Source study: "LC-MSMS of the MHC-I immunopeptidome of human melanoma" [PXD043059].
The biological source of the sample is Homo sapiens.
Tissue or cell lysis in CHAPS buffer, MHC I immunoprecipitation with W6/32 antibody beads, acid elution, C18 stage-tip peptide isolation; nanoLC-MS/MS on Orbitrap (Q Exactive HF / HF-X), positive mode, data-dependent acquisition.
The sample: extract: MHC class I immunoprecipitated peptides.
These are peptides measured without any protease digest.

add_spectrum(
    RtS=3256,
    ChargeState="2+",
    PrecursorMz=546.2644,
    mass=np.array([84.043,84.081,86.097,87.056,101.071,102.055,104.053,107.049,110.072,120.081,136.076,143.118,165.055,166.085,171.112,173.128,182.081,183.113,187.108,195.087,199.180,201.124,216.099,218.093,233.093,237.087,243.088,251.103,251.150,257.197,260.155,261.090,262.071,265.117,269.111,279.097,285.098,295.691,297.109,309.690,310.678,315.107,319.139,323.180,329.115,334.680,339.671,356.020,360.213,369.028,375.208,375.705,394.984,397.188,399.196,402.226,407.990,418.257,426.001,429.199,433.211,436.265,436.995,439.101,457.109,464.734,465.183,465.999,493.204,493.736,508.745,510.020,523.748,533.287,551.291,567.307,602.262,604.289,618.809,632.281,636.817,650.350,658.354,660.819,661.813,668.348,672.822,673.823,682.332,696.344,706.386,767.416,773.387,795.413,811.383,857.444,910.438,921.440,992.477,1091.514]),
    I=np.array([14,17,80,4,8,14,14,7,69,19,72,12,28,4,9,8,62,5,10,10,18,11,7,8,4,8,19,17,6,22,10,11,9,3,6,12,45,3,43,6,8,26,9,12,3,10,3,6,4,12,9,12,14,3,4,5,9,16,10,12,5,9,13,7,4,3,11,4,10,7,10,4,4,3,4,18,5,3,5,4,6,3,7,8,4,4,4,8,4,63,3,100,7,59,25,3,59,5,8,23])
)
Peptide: HGKIMEVDY
P(correct): 99%
Calculated monoisotopic mass: 1090.5117 Da; Precursor error: +2.3 ppm; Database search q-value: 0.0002; Organism: Homo sapiens; Order not shown by the fragments: H1-G2
What each peak is: 182.081 is y1, 297.109 is y2, 195.087 is b2, 323.180 is b3, 436.265 is b4, 567.307 is b5, 696.344 is b6, 795.413 is b7, 910.438 is b8, 279.097 is y2-H2O, 418.257 is b4-H2O, 339.671 is b6-H2O²⁺, 668.348 is a6, 767.416 is a7, 1091.514 is precursor, 233.093 is int(ME-CO), 261.090 is int(ME), 84.043 is E-H2O immonium, 84.081 is K-NH3 immonium, 86.097 is L/I immonium, 102.055 is E immonium, 104.053 is M immonium, 110.072 is H immonium, 136.076 is Y immonium